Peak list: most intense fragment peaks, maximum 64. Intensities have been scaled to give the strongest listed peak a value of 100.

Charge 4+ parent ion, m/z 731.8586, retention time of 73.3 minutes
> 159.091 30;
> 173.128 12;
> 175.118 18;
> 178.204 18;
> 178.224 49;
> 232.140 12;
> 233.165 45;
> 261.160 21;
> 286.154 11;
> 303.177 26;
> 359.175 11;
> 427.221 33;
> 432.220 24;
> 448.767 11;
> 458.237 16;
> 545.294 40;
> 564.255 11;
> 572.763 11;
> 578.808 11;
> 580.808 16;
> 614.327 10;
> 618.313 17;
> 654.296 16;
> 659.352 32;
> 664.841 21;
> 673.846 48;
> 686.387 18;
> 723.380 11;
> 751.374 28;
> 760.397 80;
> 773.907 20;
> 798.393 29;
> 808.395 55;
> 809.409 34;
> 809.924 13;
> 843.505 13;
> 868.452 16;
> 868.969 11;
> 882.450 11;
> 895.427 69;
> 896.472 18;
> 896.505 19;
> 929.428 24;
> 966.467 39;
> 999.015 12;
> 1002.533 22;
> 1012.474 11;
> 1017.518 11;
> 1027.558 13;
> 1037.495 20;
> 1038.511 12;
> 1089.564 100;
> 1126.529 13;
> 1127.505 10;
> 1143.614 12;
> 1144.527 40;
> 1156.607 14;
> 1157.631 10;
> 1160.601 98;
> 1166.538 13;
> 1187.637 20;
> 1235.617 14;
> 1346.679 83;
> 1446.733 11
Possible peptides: {"LFTAHNNMTNYATVWASK[GG]TNLEQR": "99%"}
Modified residues: a diglycine remnant of ubiquitin on K18 | Bond coverage: 16 of 23 | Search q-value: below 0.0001 | Source protein: ATP-dependent RNA helicase A (DHX9, Q08211)
Peak identities:
175.118  y1 +R
303.177  y2 +Q
432.220  y3 +E
659.352  y5 +NL
760.397  y6 +T
1002.533  y7 +K[GG]
1089.564  y8 +S
1160.601  y9 +A
580.808  y9^2
1346.679  y10 +W
673.846  y10^2
723.380  y11^2 +V
773.907  y12^2 +T
261.160  b2 +LF
798.393  b7
929.428  b8 +M
1144.527  b10 +TN
572.763  b10^2
654.296  b11^2 +Y
286.154  y2-17
664.841  y10-18^2
882.450  y14-17^2
1012.474  b9-18
1127.505  b10-17
564.255  b10-17^2
233.165  a2
458.237  internal-K[GG]TN
159.091  immonium W

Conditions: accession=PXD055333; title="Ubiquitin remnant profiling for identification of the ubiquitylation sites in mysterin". The sample analysed here came from Homo sapiens. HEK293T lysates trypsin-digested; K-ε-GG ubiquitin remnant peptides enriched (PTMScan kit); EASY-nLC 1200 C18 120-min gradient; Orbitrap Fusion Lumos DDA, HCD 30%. The sample: strain: HEK293T; material: cells; genotype: mysterin RING finger mutant (H4014N) overexpression; extract: K-ε-GG ubiquitin remnant peptide enrichment. Digested with trypsin. Run on Orbitrap Fusion Lumos, fragmented with HCD.